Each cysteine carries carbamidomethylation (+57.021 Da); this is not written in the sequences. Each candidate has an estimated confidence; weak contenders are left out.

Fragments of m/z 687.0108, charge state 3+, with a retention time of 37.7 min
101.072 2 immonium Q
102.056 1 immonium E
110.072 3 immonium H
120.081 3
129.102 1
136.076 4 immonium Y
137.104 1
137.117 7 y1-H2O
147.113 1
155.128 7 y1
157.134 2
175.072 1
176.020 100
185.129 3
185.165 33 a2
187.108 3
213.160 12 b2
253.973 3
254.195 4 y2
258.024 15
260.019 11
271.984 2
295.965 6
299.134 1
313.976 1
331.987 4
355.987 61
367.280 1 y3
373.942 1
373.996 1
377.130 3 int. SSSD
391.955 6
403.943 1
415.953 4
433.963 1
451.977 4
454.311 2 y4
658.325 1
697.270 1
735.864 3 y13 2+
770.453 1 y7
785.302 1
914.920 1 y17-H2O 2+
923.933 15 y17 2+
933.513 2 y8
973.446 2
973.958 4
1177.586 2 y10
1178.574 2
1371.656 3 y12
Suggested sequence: IVSSSDVGHDEYSTQSLVK[+8.0142]
Confidence in the match: confident, 99%
Modifications: a heavy SILAC label on K19 | Theoretical neutral mass: 2057.9997 Da | Precursor error: +5.3 ppm | Explained intensity: 30% | Bond coverage: 10 of 18 | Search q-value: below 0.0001 | Observed mass: 2058.011 Da | Order taken from the database: I1-V2, S3-D6, G8-H9, D10-E11, S13-Q15

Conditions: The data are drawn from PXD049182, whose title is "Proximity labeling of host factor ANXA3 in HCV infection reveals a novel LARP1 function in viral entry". Recorded for this sample: organism: Homo sapiens; hepatitis C virus; strain: Huh7.5; material: cell lysate streptavidin pull-down; extract: biotinylated proteins, streptavidin enrichment, in-gel trypsin digest. Enzymatic digestion was performed using trypsin. Which instrument and fragmentation? Q Exactive and HCD.